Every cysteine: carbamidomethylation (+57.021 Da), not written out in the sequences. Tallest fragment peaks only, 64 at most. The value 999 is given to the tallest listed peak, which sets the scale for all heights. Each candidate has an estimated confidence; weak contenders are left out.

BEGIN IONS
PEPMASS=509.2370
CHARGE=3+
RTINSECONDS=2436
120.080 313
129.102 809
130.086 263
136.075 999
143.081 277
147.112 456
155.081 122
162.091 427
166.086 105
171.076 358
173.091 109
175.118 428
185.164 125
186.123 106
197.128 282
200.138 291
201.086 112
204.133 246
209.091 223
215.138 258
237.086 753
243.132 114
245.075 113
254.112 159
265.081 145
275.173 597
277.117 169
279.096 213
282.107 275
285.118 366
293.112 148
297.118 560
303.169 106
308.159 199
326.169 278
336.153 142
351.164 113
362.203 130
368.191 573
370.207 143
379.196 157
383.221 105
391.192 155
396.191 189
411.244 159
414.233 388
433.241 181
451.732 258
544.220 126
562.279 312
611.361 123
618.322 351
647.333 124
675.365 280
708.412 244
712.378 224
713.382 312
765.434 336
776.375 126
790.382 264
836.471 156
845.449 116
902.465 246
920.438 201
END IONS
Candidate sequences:
- YEETQAELEASQK 99%
Modifications: none | Monoisotopic mass: 1524.6944 Da | Precursor mass error: -3.4 ppm | Cleavages seen: 7 of 12 | Protein match: Myosin-4 (Myh4, Q5SX39) | Residues: 1464-1476 | Measured neutral mass: 1524.689 Da | Order taken from the database: Y1-E2, E3-E7
What each peak is:
129.10 y1-H2O+
130.09 y1-NH3+
136.08 imm. Y
147.11 y1+
173.09 y3-NH3++
275.17 y2+
293.11 b2+
362.20 y3+
433.24 y4+
562.28 y5+
675.37 y6+

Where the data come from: This sample is of Mus musculus origin. Quadriceps lysate (1 mg protein) enriched on multiplexed kinase inhibitor beads, then reduced, alkylated and digested with trypsin; C18 cleanup; nanoLC C18 120-min gradient; Orbitrap data-dependent acquisition with HCD. Experimental condition: strain: C57BL/6J; material: quadriceps muscle; extract: multiplexed kinase inhibitor bead enrichment. Proteolytic enzyme: trypsin. Setup: Q Exactive HF, HCD.